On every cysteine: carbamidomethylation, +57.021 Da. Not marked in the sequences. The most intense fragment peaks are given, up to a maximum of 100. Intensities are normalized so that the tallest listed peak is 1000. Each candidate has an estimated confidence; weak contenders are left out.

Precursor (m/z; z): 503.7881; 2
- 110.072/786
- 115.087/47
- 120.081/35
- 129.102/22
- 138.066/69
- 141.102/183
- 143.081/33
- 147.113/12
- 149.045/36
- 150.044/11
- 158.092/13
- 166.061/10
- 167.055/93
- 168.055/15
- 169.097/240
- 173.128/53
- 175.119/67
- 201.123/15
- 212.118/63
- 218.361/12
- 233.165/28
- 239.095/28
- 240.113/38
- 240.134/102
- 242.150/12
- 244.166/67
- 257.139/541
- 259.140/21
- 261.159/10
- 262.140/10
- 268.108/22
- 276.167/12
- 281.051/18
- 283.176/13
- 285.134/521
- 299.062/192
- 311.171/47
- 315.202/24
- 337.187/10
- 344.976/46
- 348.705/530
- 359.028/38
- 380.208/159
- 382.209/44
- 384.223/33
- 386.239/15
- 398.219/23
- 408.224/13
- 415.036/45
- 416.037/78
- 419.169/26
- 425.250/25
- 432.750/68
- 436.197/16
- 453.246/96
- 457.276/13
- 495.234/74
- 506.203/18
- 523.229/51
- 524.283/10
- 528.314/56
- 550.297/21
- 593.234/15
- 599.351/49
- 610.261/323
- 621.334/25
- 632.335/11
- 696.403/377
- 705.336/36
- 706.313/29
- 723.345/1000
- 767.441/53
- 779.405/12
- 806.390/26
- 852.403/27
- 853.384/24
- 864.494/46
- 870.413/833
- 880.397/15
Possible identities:
1. AAPAPAAAAAPK - firm
Theoretical neutral mass: 1005.5607 Da; Error: +0.9 ppm; Explained intensity: 23%; Species: Phaffia rhodozyma; Precursor neutral mass: 1005.562 Da
Annotated peaks:
| m/z | ion |
|---|---|
| 115.09 | a2 |
| 129.10 | y1-18 |
| 143.08 | b2 |
| 147.11 | y1 |
| 240.13 | b3 |
| 244.17 | y2 |
| 283.18 | a4 |
| 311.17 | b4 |
| 315.20 | y3 |
| 337.19 | internal-APAP |
| 348.71 | y8^2+ |
| 382.21 | internal-PAAAA |
| 384.22 | y9^2+ |
| 386.24 | y4 |
| 408.22 | b5 |
| 432.75 | y10^2+ |
| 453.25 | internal-PAAAAA |
| 457.28 | y5 |
| 528.31 | y6 |
| 550.30 | b7 |
| 599.35 | y7 |
| 621.33 | b8 |
| 696.40 | y8 |
| 767.44 | y9 |
| 864.49 | y10 |
Further peaks fit a co-eluting peptide: HFLSSCTR/2 at m/z 504.24, with y1 175.12, y2 276.17, b2 285.13, b3 398.22, y3 436.20, y4 523.23, y5 610.26, y6 723.35, y7 870.41

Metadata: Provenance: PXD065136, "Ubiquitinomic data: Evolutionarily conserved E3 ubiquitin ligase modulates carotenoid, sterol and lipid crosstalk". Sample from Phaffia rhodozyma. Recorded for this sample: strain: CBS 6938; material: cells; time: 12 h culture; extract: K-ε-GG ubiquitin remnant peptide enrichment. The peptides come from proteins digested with trypsin. Mass spectrometer Q Exactive HF-X, fragmentation HCD.